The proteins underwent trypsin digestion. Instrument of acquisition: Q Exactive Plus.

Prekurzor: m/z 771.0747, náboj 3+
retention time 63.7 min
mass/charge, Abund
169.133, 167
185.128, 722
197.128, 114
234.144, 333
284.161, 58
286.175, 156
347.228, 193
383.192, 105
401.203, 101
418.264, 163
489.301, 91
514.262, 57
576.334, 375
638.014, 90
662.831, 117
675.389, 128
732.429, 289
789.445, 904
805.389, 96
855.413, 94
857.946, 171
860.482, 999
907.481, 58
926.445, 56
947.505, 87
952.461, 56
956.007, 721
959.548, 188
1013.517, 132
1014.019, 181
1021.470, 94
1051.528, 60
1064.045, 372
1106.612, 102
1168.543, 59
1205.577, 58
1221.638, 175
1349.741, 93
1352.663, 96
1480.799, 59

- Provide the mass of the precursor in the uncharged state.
  With 1.00728 as the proton mass, (m/z − 1.00728) × 3 = 2310.202 Da.

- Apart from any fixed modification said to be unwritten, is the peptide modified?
  The answer is no.

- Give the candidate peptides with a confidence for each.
  AITDPVSFMKDFVAGGVSAAISK
Probability correct: 0.99

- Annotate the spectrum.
    860.48 y10
  789.45 y9
  185.13 b2
  956.01 y19++
  576.33 y6
  1064.05 y21++
  234.14 y2
  732.43 y8
  347.23 y3
  959.55 y11
  1014.02 y20++ iso1
  1221.64 y13
  857.95 y17++
  169.13 internal PV-CO
  418.26 y4
  286.18 b3
  1013.52 y20++
  197.13 internal PV
  383.19 b4-H2O
  1106.61 y12
  401.20 b4
  1352.66 b12
  1349.74 y14
  489.30 y5
  947.51 y19-NH3++
  1480.80 y15
  284.16 internal PVS
  907.48 y18++
  1205.58 b11

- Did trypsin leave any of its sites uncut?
  The missed-cleavage count is 1, with no cut after K10.

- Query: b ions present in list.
  b2, b3, b4, b11 and b12.

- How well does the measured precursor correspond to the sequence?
  Error +4.0 ppm vs. calculated m/z 771.0716.

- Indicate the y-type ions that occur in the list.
  y2, y3, y4, y5, y6, y8, y9, y10, y11, y12, y13, y14, y15, y17, y18, y19, y20 and y21.